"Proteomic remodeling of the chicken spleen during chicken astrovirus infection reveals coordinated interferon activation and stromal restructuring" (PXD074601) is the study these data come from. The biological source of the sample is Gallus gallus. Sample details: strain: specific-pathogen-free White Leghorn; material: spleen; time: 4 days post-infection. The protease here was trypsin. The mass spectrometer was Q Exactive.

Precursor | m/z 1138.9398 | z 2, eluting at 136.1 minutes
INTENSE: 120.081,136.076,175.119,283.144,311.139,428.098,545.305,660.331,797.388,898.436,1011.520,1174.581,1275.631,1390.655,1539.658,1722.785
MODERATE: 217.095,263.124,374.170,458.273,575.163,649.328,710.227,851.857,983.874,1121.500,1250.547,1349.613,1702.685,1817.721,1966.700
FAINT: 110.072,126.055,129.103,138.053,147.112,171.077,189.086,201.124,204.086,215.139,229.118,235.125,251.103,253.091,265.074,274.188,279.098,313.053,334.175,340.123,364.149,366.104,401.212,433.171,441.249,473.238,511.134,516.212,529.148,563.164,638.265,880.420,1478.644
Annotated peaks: 110.072: H immonium | 120.081: F immonium | 136.076: Y immonium | 175.119: y(1) | 215.139: internal LT | 251.103: internal DY-CO | 253.091: internal HD | 274.188: y(2) | 279.098: internal DY | 283.144: a(2) | 311.139: b(2) | 340.123: internal HDS | 441.249: y(4)-NH3 | 458.273: y(4) | 545.305: y(5) | 575.163: b(4) | 660.331: y(6) | 797.388: y(7) | 851.857: y(14)^2+ | 880.420: y(8)-H2O | 898.436: y(8) | 983.874: y(16)^2+ | 1011.520: y(9) | 1174.581: y(10) | 1275.631: y(11) | 1390.655: y(12) | 1539.658: y(13) | 1817.721: y(15)
Hits:
#1 FYC(+45.99)DYC(+45.99)DTYLTHDSPSVR (very high)
Molecular formula: C98H137N23O32S4
Monoisotopic mass: 2275.8683 Da
Precursor error: -1.4 ppm
Protein match: U1 small nuclear ribonucleoprotein C (SNRPC, E1C6F0)
Protein positions: 4-21
Taxon: Gallus gallus